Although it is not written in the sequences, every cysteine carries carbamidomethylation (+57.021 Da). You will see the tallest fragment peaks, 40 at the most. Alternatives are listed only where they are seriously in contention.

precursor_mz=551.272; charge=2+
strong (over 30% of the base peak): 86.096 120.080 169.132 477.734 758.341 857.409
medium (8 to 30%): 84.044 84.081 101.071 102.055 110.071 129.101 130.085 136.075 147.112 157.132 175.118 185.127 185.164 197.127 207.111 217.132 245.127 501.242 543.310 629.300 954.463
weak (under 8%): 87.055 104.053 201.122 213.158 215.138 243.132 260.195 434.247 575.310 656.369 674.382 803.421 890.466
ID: FPVEQYYR
Confidence: very strong, 99%
Next best: none close
PTMs: none | Molecular formula: C53H72N12O14 | Monoisotopic mass: 1100.5291 Da | Share of listed intensity explained: 57% | Protein: Translin (TSN, A0A671XMP1) | Residues: 79-86 | Measured neutral mass: 1100.529 Da | Residues whose order the peaks leave open: none
Assigned peaks: Imm-F = 120.080; y5 = 758.341; y7^2 = 477.734; PV-CO internal = 169.132; y6 = 857.409; Imm-Y = 136.075; a2 = 217.132; PV internal = 197.127; Imm-E-H2O = 84.044; y1 = 175.118; y4 = 629.300; b2 = 245.127; y7 = 954.463; Imm-Q = 101.071; Imm-E = 102.055; y3 = 501.242

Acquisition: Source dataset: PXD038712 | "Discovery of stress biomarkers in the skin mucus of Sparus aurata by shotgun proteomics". Organism of origin: Sparus aurata. The sample: material: skin mucus; treatment: hypoxia. The peptides come from proteins digested with trypsin. MS used: Q Exactive.